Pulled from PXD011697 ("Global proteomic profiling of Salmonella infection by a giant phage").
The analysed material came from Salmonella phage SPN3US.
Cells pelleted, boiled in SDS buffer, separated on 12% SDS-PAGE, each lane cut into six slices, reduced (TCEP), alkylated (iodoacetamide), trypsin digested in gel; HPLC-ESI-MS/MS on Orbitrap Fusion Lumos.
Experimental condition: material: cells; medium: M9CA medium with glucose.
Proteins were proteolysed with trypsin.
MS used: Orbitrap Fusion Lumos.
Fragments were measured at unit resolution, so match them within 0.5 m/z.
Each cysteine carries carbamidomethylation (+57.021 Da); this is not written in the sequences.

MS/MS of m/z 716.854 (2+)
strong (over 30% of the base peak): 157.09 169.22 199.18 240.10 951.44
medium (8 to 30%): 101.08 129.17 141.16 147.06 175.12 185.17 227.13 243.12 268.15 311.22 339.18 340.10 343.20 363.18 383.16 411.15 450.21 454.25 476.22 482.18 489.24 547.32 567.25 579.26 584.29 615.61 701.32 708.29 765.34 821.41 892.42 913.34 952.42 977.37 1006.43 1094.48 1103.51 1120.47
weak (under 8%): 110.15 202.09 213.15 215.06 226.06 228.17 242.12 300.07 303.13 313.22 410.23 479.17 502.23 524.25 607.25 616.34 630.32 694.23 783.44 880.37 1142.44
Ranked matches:
1) ILNDPDAM(ox)ALSEK [99%]
Modified residues: oxidation on M8; Theoretical neutral mass: 1431.6915 Da; Residues whose order the peaks leave open: N3-D4, S11-E12
Assignments:
y1-H2O	129.17
y1	147.06
a2	199.18
b2	227.13
a3	313.22
y3	363.18
y7(2+)	383.16
y4	476.22
y9(2+)	489.24
y5	547.32
y6	694.23
y7	765.34
y8	880.37
y9	977.37